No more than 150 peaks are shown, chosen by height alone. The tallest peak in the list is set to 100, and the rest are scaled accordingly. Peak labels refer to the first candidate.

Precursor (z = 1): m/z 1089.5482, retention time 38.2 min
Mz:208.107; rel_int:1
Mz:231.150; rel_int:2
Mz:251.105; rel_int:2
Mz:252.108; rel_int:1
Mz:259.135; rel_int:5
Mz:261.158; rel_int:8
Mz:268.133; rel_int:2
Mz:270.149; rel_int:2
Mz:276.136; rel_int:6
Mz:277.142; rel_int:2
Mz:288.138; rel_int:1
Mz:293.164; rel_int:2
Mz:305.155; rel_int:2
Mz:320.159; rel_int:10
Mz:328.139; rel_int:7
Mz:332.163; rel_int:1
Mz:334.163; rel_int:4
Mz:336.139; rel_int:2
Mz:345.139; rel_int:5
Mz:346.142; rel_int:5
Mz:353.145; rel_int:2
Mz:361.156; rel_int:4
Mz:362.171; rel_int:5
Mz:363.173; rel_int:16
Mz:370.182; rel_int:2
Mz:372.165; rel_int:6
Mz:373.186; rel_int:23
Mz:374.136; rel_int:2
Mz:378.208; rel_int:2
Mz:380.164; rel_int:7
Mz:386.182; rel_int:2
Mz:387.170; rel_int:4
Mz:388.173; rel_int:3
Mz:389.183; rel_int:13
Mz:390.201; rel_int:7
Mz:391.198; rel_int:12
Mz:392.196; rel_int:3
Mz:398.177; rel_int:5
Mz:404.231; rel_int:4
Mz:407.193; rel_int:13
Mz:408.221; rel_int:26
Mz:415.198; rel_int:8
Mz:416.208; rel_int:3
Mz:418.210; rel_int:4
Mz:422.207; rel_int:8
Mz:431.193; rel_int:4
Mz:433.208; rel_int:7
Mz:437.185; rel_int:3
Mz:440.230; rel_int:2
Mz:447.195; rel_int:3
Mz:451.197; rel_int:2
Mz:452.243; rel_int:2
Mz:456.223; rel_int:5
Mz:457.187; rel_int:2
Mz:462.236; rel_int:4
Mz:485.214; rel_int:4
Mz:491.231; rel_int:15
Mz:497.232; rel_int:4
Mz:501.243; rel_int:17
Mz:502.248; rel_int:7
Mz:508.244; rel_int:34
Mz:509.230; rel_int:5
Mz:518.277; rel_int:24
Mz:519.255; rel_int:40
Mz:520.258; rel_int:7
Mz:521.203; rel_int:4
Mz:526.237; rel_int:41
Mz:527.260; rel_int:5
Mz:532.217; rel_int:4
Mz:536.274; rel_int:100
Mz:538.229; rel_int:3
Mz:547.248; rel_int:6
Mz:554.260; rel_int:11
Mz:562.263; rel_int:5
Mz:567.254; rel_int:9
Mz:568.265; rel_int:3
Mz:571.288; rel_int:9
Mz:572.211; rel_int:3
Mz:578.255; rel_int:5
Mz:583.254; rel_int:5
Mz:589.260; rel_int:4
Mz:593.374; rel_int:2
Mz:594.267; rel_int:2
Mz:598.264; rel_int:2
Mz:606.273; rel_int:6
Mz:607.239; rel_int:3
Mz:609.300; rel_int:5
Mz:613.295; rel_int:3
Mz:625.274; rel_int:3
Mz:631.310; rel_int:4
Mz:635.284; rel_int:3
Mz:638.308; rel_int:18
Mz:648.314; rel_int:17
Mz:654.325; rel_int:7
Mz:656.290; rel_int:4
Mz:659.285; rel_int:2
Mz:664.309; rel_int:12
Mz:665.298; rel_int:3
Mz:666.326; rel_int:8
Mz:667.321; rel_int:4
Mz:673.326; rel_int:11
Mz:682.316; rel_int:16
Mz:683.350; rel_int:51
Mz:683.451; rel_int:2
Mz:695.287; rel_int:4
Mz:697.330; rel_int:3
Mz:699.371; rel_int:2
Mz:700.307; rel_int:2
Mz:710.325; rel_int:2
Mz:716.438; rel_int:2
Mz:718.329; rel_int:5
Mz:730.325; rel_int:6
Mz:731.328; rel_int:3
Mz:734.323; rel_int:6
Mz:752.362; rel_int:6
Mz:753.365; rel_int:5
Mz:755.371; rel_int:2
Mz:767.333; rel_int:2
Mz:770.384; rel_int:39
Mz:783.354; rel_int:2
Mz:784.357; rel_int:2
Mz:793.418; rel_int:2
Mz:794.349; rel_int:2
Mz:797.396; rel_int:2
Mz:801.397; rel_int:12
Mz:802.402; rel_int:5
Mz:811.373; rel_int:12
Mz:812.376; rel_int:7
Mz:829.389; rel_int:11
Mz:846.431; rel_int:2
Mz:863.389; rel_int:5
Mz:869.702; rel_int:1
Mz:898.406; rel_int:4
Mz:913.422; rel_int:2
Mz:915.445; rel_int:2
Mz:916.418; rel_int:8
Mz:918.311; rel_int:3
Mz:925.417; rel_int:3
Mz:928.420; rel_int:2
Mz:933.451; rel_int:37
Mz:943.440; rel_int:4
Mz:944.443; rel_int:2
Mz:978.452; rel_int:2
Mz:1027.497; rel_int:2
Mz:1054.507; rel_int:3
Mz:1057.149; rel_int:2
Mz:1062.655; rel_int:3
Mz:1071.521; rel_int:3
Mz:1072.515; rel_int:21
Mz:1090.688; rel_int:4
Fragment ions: y2+ = 261.16; y3+ = 408.22; y4+ = 536.27; y5+ = 683.35; y6+ = 770.38; y7+ = 933.45; b3+ = 320.16; b4+ = 407.19; b5+ = 554.26; b6+ = 682.32; b7+ = 829.39; b8+ = 943.44; y4-H2O+ = 518.28; y4-NH3+ = 519.26; y5-NH3+ = 666.33; y6-H2O+ = 752.36; y7-H2O+ = 915.45; y7-NH3+ = 916.42; b4-H2O+ = 389.18; b6-H2O+ = 664.31; b6-NH3+ = 665.30; b7-H2O+ = 811.37; b8-H2O+ = 925.42; a6+ = 654.33; a7+ = 801.40; parent-H2O+ = 1071.52; parent-NH3+ = 1072.52; internal YS = 251.11; internal FQ = 276.14; internal YSF-H2O = 380.16; internal YSF = 398.18; internal VYSF = 497.23; internal YSFQ = 526.24; internal FQ 13C = 277.14; y4-NH3+ 13C = 520.26; y5-NH3+ 13C = 667.32; y6-H2O+ 13C = 753.37; a7+ 13C = 802.40; b7-H2O+ 13C = 812.38; b8+ 13C = 944.44
Ranked matches:
1. GVYSFQFNK: 99%
Molecular formula: C52H72N12O14
Mass error: +10.9 ppm
Bond coverage: 7 of 8
Observed mass: 1088.541 Da
Residues whose order the peaks leave open: G1-V2

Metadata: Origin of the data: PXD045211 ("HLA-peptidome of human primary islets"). This one is from Homo sapiens. Islets lysed by bead beating in IGEPAL buffer; HLA-I complexes immunoprecipitated with W6/32 beads, peptides acid-eluted, 5 kDa filtered, C18 cleaned; nanoElute Aurora C18 60 min gradient on timsTOF SCP, DDA-PASEF. Sample preparation did not include digestion with a protease. Instrument used: timsTOF SCP.